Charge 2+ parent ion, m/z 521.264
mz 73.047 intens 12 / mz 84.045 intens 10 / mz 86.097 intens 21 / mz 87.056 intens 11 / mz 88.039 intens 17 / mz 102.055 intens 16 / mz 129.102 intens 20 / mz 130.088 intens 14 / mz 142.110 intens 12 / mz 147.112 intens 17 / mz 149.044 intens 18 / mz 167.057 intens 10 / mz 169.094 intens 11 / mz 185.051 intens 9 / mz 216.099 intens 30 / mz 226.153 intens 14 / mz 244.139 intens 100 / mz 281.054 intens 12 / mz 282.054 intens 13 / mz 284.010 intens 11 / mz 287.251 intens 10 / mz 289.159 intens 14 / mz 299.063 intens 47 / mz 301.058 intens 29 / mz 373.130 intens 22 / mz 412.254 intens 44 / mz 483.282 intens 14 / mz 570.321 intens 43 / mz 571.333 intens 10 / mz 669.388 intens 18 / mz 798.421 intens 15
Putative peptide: NEEVSAPAPK
How sure: near certain
Modified residues: none
Elemental formula: C44H72N12O17
Calculated monoisotopic mass: 1040.5138 Da
Matched intensity: 44%
From protein: Cystathionine gamma-synthase (SPD_1350, A0A0H2ZMG8)
Residues: 159-168
What each peak is: imm E-H2O at 84.045; a1 at 87.056; imm E at 102.055; y1-H2O at 129.102; y1-NH3 at 130.088; y1 at 147.112; a2 at 216.099; y2-H2O at 226.153; b3 at 373.130; y4 at 412.254; y5 at 483.282; y6 at 570.321; y7 at 669.388; y8 at 798.421

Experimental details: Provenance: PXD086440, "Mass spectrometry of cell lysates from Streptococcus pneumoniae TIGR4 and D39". The study covers Streptococcus pneumoniae TIGR4 and Streptococcus pneumoniae D39. Cleaved with trypsin. Analysis was carried out on Q Exactive HF.